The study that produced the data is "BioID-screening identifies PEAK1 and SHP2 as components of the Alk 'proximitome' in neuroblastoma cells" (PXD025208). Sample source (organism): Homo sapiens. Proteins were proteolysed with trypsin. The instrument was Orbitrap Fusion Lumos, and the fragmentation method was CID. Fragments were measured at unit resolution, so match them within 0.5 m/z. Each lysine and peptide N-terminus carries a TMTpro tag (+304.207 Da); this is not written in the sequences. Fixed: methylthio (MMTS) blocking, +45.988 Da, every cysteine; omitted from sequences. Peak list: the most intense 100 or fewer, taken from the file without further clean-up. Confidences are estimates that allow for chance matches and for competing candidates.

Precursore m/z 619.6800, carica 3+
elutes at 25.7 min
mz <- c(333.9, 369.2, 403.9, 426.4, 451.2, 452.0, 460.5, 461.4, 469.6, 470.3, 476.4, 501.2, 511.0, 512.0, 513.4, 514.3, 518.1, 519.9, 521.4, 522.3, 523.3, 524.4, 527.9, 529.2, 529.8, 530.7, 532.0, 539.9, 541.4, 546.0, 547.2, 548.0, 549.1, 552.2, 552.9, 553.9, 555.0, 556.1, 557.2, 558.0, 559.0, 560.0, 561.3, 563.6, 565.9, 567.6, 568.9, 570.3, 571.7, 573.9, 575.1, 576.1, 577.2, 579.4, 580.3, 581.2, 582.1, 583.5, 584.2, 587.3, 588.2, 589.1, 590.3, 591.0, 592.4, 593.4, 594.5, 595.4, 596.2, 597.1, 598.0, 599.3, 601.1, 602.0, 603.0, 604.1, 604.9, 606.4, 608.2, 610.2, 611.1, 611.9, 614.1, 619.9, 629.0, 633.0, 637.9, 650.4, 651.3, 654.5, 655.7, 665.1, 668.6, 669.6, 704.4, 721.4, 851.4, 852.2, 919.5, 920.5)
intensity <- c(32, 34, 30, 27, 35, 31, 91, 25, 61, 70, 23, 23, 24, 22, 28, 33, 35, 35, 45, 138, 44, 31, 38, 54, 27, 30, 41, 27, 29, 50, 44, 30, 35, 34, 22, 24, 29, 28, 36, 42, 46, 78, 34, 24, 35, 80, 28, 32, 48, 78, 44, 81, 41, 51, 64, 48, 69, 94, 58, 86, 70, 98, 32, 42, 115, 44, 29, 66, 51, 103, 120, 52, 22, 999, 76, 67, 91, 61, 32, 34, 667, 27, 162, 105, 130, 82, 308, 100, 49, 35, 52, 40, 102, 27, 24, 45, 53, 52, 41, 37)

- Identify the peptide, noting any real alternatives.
  SHHANSPTAGAAK (99%)

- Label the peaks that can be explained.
  460.5 y7^2; 522.3 y2; 523.3 y2 M+1; 587.3 y10-18^2; 614.1 p-18^3; 633.0 b10^2; 650.4 y4; 651.3 y4 M+1; 668.6 b11^2; 721.4 y5; 851.4 b5

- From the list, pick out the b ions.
  b5, b10 and b11.

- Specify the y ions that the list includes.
  y2, y4, y5 and y7.

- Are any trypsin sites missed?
  None.

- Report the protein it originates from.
  Microtubule-associated protein RP/EB family member 2 (MAPRE2, Q15555), residues 195 to 207.